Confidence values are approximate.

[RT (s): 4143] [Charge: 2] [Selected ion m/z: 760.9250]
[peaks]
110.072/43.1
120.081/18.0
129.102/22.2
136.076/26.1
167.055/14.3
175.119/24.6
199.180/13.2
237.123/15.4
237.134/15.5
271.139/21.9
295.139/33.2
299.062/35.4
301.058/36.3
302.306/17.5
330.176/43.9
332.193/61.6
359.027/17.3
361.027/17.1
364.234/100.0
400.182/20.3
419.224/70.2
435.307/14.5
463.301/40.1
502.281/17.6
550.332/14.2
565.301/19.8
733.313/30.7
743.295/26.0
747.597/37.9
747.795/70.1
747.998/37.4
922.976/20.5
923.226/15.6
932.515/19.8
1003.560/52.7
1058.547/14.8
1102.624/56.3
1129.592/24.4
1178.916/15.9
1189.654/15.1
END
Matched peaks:
y2 +K[GG]A 332.193
y3 +S 419.224
y10 1058.547
b3 +ILH 364.234
b4 +V 463.301
b5 +S 550.332
b9 932.515
b10 +A 1003.560
b10^2 502.281
b11 +V 1102.624
b12 +S 1189.654
a2 199.180
a4 435.307
HV internal 237.134
SK[GG] internal 330.176
immonium H 110.072
Best hit: ILHVSGPLDAVSK[GG]A [confident]
Modifications: a diglycine remnant of ubiquitin on K13
Matched intensity: 49%
Bond coverage: 7 of 13
Organism: Phaffia rhodozyma
Precursor neutral mass: 1519.835 Da

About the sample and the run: Source species: Phaffia rhodozyma. The sample: strain: CBS 6938; genotype: wild type; material: cells; time: 12 h culture; extract: K-ε-GG ubiquitin remnant peptide enrichment. Protein digestion was performed with trypsin. Precursors were fragmented using HCD; instrument: Q Exactive HF-X.